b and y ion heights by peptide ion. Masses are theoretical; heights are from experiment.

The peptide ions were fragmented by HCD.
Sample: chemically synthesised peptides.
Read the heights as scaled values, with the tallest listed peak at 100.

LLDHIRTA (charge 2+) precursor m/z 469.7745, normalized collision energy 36
191.1026 7 y2
227.1754 6 b2
240.1343 7 b4++
299.1770 39 y5++
347.2037 19 y3
356.6905 26 y6++
413.2325 17 y7++
425.2507 6 b7++
460.2878 53 y4
479.2613 7 b4
597.3467 89 y5
712.3737 100 y6
825.4577 44 y7

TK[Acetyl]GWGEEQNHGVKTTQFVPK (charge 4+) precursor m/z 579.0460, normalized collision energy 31
147.1128 18 y1
244.1656 100 y2
272.1605 61 b2
329.1819 20 b3
343.2340 6 y3
414.5715 2 y11+++
474.7793 3 y8++
490.3024 3 y4
515.2612 4 b4
538.2863 2 y14+++
552.8242 2 y10++
572.2827 4 b5
581.3004 4 y15+++
600.3076 24 y16+++
618.3610 3 y5
621.3537 8 y11++
662.3340 8 y17+++
678.3751 8 y12++
681.3412 35 y18+++
683.3127 3 b12++
719.4086 6 y6
742.4044 11 y13++
747.3602 3 b13++
806.9257 14 y14++
820.4564 8 y7
871.4470 15 y15++
899.9578 99 y16++

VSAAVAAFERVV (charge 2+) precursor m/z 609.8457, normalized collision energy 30
187.1077 32 b2
258.1448 71 b3
329.1819 36 b4
428.2504 13 b5
481.2769 3 y9++
499.2875 7 b6
502.2984 3 y4
720.4039 63 y6
791.4410 100 y7
961.5466 33 y9
1032.5836 26 y10
1119.6157 16 y11

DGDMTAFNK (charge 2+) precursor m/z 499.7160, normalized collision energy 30
147.1128 15 y1
173.0557 48 b2
261.1557 45 y2
288.0826 96 b3
356.1783 2 y6++
408.2242 33 y3
479.2613 54 y4
520.1708 3 b5
580.3090 100 y5
711.3494 53 y6
826.3763 28 y7
883.3978 6 y8

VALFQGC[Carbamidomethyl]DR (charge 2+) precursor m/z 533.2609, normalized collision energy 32
171.1128 57 b2
175.1190 16 y1
284.1969 26 b3
290.1459 3 y2
318.1319 3 y5++
391.6661 11 y6++
431.2653 2 b4
448.2082 3 y7++
450.1765 4 y3
507.1980 66 y4
635.2566 75 y5
782.3250 100 y6
895.4091 50 y7
966.4462 22 y8

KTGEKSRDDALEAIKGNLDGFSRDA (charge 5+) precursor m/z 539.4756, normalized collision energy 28
224.6112 2 y4++
230.1499 1 b2
298.1454 9 y5++
326.6561 5 y6++
339.8369 2 b9+++
361.1830 6 y3
363.5159 3 b10+++
384.1696 1 y7++
401.2106 4 b11+++
444.2248 9 b12+++
448.2150 100 y4
451.7382 2 b8++
467.9038 4 b13+++
509.2516 5 b9++
544.7702 34 b10++
567.3040 2 b16+++
590.2913 6 y11++
595.2834 15 y5
601.3122 34 b11++
605.3183 31 b17+++
643.0129 14 b18+++
646.8333 5 y12++
652.3049 41 y6
665.8335 23 b12++
681.3553 14 b19+++
682.3519 12 y13++
688.3433 2 y19+++
700.3624 12 b20+++
701.3521 25 b13++
746.8732 6 y14++
757.8941 25 b14++
767.3318 9 y7
821.9416 2 b15++
1051.4803 2 y10

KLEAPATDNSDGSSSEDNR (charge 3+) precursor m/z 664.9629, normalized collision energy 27
175.1190 3 y1
242.1863 6 b2
289.1619 37 y2
305.6816 1 b6++
310.6353 3 y5++
354.1514 9 y6++
356.2054 1 b7++
371.2289 20 b3
397.6674 4 y7++
404.1888 23 y3
426.1781 2 y8++
442.2660 62 b4
470.7404 6 b9++
483.6916 6 y9++
514.2563 27 b10++
527.2076 4 y10++
533.2314 34 y4
539.3188 5 b5
571.7698 3 b11++
584.2291 1 y11++
600.2806 8 b12++
610.3559 36 b6
620.2634 80 y5
643.7966 6 b13++
707.2955 100 y6
711.4036 32 b7
776.3113 27 y15++
794.3275 44 y7
811.8299 4 y16++
826.4305 44 b8
851.3489 85 y8
940.4734 27 b9
966.3759 57 y9
1027.5055 13 b10
1053.4080 20 y10
1142.5323 13 b11
1167.4508 4 y11
1199.5538 7 b12
1282.4778 3 y12
1286.5859 3 b13

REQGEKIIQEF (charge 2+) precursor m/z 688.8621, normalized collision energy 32
166.0863 49 y1
286.1510 9 b2
295.1288 8 y2
364.6879 8 b6++
414.2096 13 b3
421.2299 42 b7++
423.1874 18 y3
471.2310 7 b4
477.7720 21 b8++
536.2715 7 y4
541.8013 24 b9++
600.2736 79 b5
606.3226 30 b10++
728.3686 73 b6
841.4526 83 b7
954.5367 100 b8
1082.5953 22 b9

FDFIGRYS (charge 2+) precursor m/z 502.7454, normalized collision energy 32
263.1026 39 b2
410.1711 13 b3
425.2143 6 y3
482.2358 100 y4
595.3198 47 y5
742.3882 50 y6
857.4152 29 y7

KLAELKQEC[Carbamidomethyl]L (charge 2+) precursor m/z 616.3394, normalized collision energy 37
132.1019 10 y1
242.1863 100 b2
292.1326 95 y2
313.2234 15 b3
421.1751 10 y3
442.2660 35 b4
470.7767 5 b8++
549.2337 20 y4
550.7921 10 b9++
555.3501 50 b5
677.3287 80 y5
790.4128 40 y6
811.5036 10 b7
919.4553 15 y7
940.5462 15 b8
990.4924 50 y8
1103.5765 15 y9

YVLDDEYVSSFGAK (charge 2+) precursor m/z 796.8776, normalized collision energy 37
147.1128 17 y1
218.1499 14 y2
263.1390 90 b2
275.1714 50 y3
376.2231 2 b3
422.2398 50 y4
491.2500 7 b4
509.2718 47 y5
596.3038 100 y6
606.2770 1 b5
695.3723 43 y7
735.3196 5 b6
858.4356 29 y8
987.4782 12 y9
1084.4833 1 b9
1102.5051 15 y10
1217.5321 22 y11
1330.6161 18 y12
1429.6846 2 y13

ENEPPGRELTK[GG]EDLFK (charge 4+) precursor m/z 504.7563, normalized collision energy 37
147.1128 85 y1
204.1363 13 y3++
244.0928 19 b2
294.1812 80 y2
373.1354 5 b3
407.2653 36 y3
516.2790 11 y12+++
522.2922 31 y4
548.6299 12 y13+++
651.3348 34 y5
696.8777 20 y10++
725.3884 20 y11++
773.9149 100 y12++
822.4412 14 y13++
893.4727 9 y6
994.5204 7 y7

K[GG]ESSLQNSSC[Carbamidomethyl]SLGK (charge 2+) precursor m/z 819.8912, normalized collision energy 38
147.1128 20 y1
204.1343 100 y2
317.2183 45 y3
372.1878 45 b2
404.2504 58 y4
459.2198 24 b3
546.2518 15 b4
564.2810 51 y5
651.3130 49 y6
659.3359 18 b5
738.3451 62 y7
787.3945 15 b6
852.3880 72 y8
901.4374 6 b7
980.4466 32 y9
1093.5306 24 y10
1180.5626 26 y11
1267.5947 53 y12
1396.6373 16 y13